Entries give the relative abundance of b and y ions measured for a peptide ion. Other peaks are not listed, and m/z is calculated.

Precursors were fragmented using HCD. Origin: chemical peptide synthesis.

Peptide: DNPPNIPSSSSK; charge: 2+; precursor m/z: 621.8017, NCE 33
147.113 / 5 = y1
230.077 / 18 = b2
234.145 / 7 = y2
296.650 / 1 = y6++
321.177 / 1 = y3
327.130 / 1 = b3
353.193 / 1 = y7++
408.209 / 2 = y4
410.214 / 2 = y8++
458.740 / 16 = y9++
495.241 / 2 = y5
507.267 / 100 = y10++
592.294 / 39 = y6
651.310 / 1 = b6
705.378 / 5 = y7
819.421 / 6 = y8
916.473 / 32 = y9
1013.526 / 11 = y10

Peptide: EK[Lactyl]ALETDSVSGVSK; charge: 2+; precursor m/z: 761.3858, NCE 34
147.113 / 60 = y1
234.145 / 42 = y2
330.166 / 74 = b2
390.235 / 40 = y4
401.203 / 59 = b3
477.267 / 62 = y5
576.335 / 15 = y6
663.367 / 34 = y7
688.333 / 17 = b13++
778.394 / 38 = y8
879.442 / 90 = y9
1008.484 / 100 = y10
1121.568 / 64 = y11
1192.606 / 77 = y12

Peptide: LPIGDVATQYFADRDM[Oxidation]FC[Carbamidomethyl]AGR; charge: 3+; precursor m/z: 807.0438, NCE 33
175.119 / 15 = y1
211.144 / 100 = b2
232.140 / 3 = y2
303.178 / 4 = y3
324.228 / 7 = b3
381.250 / 11 = b4
496.277 / 10 = b5
595.345 / 4 = b6
666.382 / 2 = b7
1048.452 / 18 = y18++
1058.977 / 2 = b18++

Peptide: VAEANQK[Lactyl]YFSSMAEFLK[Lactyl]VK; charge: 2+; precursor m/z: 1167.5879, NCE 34
147.113 / 79 = y1
171.113 / 72 = b2
300.155 / 47 = b3
371.193 / 47 = b4
446.297 / 49 = y3
613.294 / 43 = b6
906.529 / 58 = y7
1358.702 / 57 = y11
1521.766 / 100 = y12

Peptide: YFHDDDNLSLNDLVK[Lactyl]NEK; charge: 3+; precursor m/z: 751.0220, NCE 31
147.113 / 100 = y1
276.155 / 14 = y2
311.139 / 4 = b2
390.198 / 46 = y3
397.143 / 10 = b6++
401.737 / 2 = y6++
448.198 / 10 = b3
454.164 / 3 = b7++
510.707 / 9 = b8++
516.272 / 7 = y8++
554.223 / 2 = b9++
563.225 / 5 = b4
572.814 / 1 = y9++
590.314 / 58 = y4
678.252 / 6 = b5
689.383 / 71 = y5
725.299 / 4 = b12++
729.894 / 7 = y12++
793.279 / 17 = b6
802.467 / 33 = y6
907.322 / 56 = b7
917.494 / 19 = y7
1020.406 / 11 = b8
1031.537 / 47 = y8
1044.498 / 13 = y17++
1107.438 / 11 = b9
1144.621 / 10 = y9
1231.653 / 8 = y10
1334.565 / 3 = b11

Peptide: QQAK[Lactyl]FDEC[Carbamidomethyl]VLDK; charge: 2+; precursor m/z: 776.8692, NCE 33
147.113 / 100 = y1
262.140 / 26 = y2
328.162 / 24 = b3
375.224 / 31 = y3

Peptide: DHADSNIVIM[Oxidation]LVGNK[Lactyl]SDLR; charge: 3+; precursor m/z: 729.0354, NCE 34
175.119 / 52 = y1
253.093 / 8 = b2
288.203 / 51 = y2
426.696 / 25 = b8++
439.157 / 5 = b4
480.759 / 8 = y8++
483.238 / 19 = b9++
490.262 / 12 = y4
537.301 / 7 = y9++
556.756 / 8 = b10++
640.232 / 34 = b6
690.378 / 6 = y5
753.316 / 74 = b7
773.437 / 11 = y13++
804.421 / 8 = y6
852.385 / 60 = b8
861.442 / 100 = y7
960.511 / 49 = y8
965.469 / 19 = b9
1073.595 / 26 = y9
1112.504 / 15 = b10
1220.630 / 7 = y10
1333.714 / 8 = y11

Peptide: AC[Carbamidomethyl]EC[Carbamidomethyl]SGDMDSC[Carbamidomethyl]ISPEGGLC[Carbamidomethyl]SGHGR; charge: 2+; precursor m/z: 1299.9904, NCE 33
175.119 / 10 = y1
232.075 / 30 = b2
232.140 / 24 = y2
361.118 / 11 = b3
369.199 / 11 = y3
426.221 / 11 = y4
513.253 / 16 = y5
673.283 / 13 = y6
900.410 / 42 = y9
1126.506 / 100 = y11
1213.538 / 82 = y12
1326.622 / 14 = y13
1573.685 / 19 = y15

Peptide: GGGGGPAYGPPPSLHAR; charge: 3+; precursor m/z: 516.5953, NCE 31
115.050 / 30 = b2
172.072 / 12 = b3
175.119 / 73 = y1
192.111 / 5 = y3++
229.093 / 10 = b4
246.156 / 30 = y2
286.115 / 14 = b5
340.696 / 10 = y6++
389.222 / 89 = y7++
437.748 / 50 = y8++
454.204 / 14 = b7
466.259 / 30 = y9++
496.299 / 1 = y4
547.791 / 14 = y10++
583.331 / 31 = y5
617.268 / 11 = b8
631.836 / 11 = y12++
674.289 / 20 = b9
680.384 / 78 = y6
688.857 / 2 = y14++
771.342 / 5 = b10
777.437 / 100 = y7
874.489 / 29 = y8
931.511 / 27 = y9
1165.611 / 8 = y11

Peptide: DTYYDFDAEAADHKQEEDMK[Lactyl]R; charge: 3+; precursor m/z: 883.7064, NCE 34
175.119 / 100 = y1
217.082 / 32 = b2
375.235 / 17 = y2
380.145 / 11 = b3
506.276 / 45 = y3
621.302 / 23 = y4
636.804 / 43 = y9++
729.836 / 12 = y11++
765.354 / 15 = y12++
865.394 / 41 = y14++
879.388 / 33 = y6
922.908 / 16 = y15++
996.442 / 14 = y16++
1007.446 / 48 = y7
1053.955 / 40 = y17++
1135.541 / 37 = y8
1272.600 / 46 = y9
1387.627 / 27 = y10
1458.664 / 23 = y11

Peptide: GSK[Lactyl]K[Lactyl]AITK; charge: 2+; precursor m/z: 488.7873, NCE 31
145.061 / 23 = b2
147.113 / 56 = y1
248.160 / 66 = y2
308.669 / 1 = b5++
345.177 / 10 = b3
361.245 / 23 = y3
415.735 / 1 = b7++
416.761 / 43 = y6++
432.282 / 43 = y4
460.277 / 18 = y7++
545.293 / 5 = b4
616.330 / 10 = b5
632.398 / 100 = y5
729.414 / 3 = b6
830.462 / 3 = b7
832.514 / 39 = y6